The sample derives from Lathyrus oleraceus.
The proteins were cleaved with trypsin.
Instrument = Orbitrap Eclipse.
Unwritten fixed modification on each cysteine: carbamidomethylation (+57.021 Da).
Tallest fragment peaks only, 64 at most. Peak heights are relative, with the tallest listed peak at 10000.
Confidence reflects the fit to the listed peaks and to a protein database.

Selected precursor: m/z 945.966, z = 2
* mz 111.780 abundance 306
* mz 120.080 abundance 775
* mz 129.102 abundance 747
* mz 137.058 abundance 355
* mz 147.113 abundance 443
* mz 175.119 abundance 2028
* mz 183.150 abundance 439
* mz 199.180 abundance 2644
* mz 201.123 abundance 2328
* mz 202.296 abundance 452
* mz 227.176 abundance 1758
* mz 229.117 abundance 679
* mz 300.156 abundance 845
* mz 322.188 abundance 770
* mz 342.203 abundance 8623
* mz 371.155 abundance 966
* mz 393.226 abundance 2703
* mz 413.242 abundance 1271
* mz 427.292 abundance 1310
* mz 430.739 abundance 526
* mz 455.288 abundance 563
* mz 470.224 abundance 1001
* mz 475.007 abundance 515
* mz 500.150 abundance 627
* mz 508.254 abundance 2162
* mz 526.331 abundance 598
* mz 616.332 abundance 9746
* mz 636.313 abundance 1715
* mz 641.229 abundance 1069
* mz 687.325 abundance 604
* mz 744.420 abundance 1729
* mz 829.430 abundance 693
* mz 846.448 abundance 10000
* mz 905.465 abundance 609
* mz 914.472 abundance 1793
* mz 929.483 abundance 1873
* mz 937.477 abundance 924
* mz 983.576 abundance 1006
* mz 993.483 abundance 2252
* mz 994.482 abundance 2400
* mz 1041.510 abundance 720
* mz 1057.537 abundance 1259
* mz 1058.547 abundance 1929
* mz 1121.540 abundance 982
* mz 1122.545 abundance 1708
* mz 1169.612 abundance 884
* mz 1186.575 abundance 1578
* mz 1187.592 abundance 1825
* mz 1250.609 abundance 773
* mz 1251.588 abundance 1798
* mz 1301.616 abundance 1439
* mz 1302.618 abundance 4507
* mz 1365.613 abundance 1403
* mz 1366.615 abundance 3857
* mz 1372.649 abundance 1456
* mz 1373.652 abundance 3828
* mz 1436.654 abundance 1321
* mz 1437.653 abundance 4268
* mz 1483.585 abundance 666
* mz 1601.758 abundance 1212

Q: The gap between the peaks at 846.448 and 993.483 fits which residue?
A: With a residue mass of 147.035, methionine (M) with oxidation matches the gap of 147.035.

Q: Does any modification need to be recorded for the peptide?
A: Yes, it has oxidation on M9.

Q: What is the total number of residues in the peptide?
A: A total of 16 residues.

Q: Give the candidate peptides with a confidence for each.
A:
- LLDIADEQM[+15.9949]PLQDAFR, 99%

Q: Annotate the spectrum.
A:
175.12 y1 +R
322.19 y2 +F
393.23 y3 +A
508.25 y4 +D
636.31 y5 +Q
846.45 y7 +PL
993.48 y8 +M[+15.9949]
1121.54 y9 +Q
1365.61 y11 +DE
1436.65 y12 +A
227.18 b2 +LL
342.20 b3 +D
455.29 b4 +I
526.33 b5 +A
829.43 y7-NH3
929.48 y8-CH4SO
1301.62 y11-CH4SO
1372.65 y12-CH4SO
199.18 a2
427.29 a4
300.16 internal DIA
413.24 internal LDIA
120.08 imm F
994.48 y8 iso1

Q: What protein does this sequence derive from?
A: FtsZ protein (ftsZ, O65875, Pisum sativum), residues 222 to 237; it is shared, with other genes numbering 1.

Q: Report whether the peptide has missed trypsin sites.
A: It has none.

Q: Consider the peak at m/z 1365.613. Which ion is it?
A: The ion observed at m/z 1365.613 is y11. It represents the last 11 residues (DEQMPLQDAFR), charge 1+.

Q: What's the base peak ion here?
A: The peak at m/z 846.448 belongs to y7, i.e. the last 7 residues (PLQDAFR), charge 1+.